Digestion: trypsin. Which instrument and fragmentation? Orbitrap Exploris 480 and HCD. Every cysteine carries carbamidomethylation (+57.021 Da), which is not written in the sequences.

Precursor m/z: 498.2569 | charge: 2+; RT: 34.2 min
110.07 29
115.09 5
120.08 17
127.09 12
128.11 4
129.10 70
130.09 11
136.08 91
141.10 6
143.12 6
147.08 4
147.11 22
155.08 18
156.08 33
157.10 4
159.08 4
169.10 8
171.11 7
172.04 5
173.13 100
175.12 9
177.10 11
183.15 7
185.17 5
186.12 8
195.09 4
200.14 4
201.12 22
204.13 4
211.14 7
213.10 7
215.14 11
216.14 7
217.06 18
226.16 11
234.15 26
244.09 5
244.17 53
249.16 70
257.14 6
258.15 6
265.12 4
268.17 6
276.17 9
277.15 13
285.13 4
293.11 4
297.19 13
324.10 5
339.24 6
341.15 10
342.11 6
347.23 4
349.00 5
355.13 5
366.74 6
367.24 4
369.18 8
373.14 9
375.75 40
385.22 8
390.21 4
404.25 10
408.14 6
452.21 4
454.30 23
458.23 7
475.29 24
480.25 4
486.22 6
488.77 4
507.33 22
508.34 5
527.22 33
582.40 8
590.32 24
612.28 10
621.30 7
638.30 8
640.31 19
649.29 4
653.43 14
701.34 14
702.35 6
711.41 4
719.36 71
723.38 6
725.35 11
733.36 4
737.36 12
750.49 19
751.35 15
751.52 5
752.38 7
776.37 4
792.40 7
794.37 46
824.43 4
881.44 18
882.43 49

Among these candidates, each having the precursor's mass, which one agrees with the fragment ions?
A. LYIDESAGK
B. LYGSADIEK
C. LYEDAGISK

Answer C: LYEDAGISK. b and y ions that find a matching peak: 5 for A, 4 for B and 10 for C.

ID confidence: high
Fragment annotation: 129.10 -> y1-H2O, 130.09 -> y1-NH3, 136.08 -> Y immonium, 147.11 -> y1, 216.14 -> y2-H2O, 234.15 -> y2, 244.09 -> int. DAG, 249.16 -> a2, 258.15 -> int. GIS, 277.15 -> b2, 347.23 -> y3, 373.14 -> int. EDAG, 404.25 -> y4, 408.14 -> int. YED, 475.29 -> y5, 590.32 -> y6, 649.29 -> b6, 701.34 -> y7-H2O, 719.36 -> y7, 882.43 -> y8